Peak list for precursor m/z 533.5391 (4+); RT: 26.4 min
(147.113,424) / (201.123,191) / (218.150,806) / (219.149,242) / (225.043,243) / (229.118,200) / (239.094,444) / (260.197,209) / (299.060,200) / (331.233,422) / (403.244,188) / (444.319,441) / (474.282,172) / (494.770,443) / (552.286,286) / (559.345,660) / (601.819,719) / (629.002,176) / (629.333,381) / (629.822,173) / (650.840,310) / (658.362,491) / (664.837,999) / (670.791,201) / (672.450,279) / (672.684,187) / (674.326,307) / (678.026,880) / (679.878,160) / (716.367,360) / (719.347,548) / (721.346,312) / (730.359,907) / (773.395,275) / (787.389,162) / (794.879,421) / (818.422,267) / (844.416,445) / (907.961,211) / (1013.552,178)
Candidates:
- VFRAPSDQERAAMLDLLAK, 0.99
Cleavages seen: 13 of 18
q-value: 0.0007
Source protein: Lysine--tRNA ligase (lysS, B8GXH3)
Protein positions: 463-481
Taxon: Caulobacter vibrioides
Measured neutral mass: 2130.127 Da
Order not shown by the fragments: P5-S6, Q8-A12
Fragment annotation: 147.11 [y1+], 218.15 [y2+], 331.23 [y3+], 444.32 [y4+], 559.35 [y5+], 679.88 [y12++], 629.00 [y17+++], 678.03 [y18+++], 403.24 [b3+], 474.28 [b4+], 658.36 [b6+], 773.40 [b7+], 664.84 [b12++], 730.36 [b13++], 844.42 [b15++], 201.12 [y2-NH3+], 721.35 [b13-H2O++], 219.15 [a2+], 229.12 [LD internal], 629.33 [y17+++ isotope]

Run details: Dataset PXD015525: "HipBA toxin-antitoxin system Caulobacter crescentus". This one is from Caulobacter vibrioides NA1000. Sample conditions: strain: NA1000; material: cells; genotype: wild type; time: exponential phase; medium: PYE; extract: SCX fraction, IMAC phosphopeptide enrichment. The proteins underwent trypsin digestion. Recorded with HCD fragmentation (instrument: Q Exactive).